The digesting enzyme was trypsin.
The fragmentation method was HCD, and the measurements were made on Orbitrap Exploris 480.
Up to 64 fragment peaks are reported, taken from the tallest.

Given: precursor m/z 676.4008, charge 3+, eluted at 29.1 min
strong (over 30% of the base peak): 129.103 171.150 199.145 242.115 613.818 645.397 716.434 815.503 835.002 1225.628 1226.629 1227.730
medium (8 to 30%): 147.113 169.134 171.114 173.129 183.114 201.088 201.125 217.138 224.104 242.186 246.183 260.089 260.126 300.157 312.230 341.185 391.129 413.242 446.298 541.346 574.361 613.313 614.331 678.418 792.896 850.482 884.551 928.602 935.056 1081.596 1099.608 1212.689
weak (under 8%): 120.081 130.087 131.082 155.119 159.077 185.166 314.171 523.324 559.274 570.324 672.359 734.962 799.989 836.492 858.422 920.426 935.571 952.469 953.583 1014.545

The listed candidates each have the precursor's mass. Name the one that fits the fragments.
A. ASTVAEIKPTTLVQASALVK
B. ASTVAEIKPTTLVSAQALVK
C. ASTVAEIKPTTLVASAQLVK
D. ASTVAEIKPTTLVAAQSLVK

ASTVAEIKPTTLVAAQSLVK, labeled D. b and y ions matched to peaks: 15 for A, 15 for B, 16 for C and 18 for D.

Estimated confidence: high, 99%
Fragment annotation:
147.11 → y(1) +K
246.18 → y(2) +V
446.30 → y(4) +SL
574.36 → y(5) +Q
645.40 → y(6) +A
716.43 → y(7) +A
815.50 → y(8) +V
1227.73 → y(12)
678.42 → y(13)++ +K
734.96 → y(14)++ +I
835.00 → y(16)++ +AE
935.06 → y(18)++ +TV
159.08 → b(2) +AS
260.13 → b(3) +T
559.27 → b(6) +VAE
672.36 → b(7) +I
1099.61 → b(11)
1212.69 → b(12) +L
129.10 → y(1)-H2O
130.09 → y(1)-NH3
242.12 → b(3)-H2O
341.19 → b(4)-H2O
1081.60 → b(11)-H2O
131.08 → a(2)
171.11 → VA internal
173.13 → TV-CO internal
183.11 → TV-H2O internal
201.09 → AE internal
201.13 → TV internal
242.19 → IK internal
300.16 → VAE internal
314.17 → AEI internal
413.24 → VAEI internal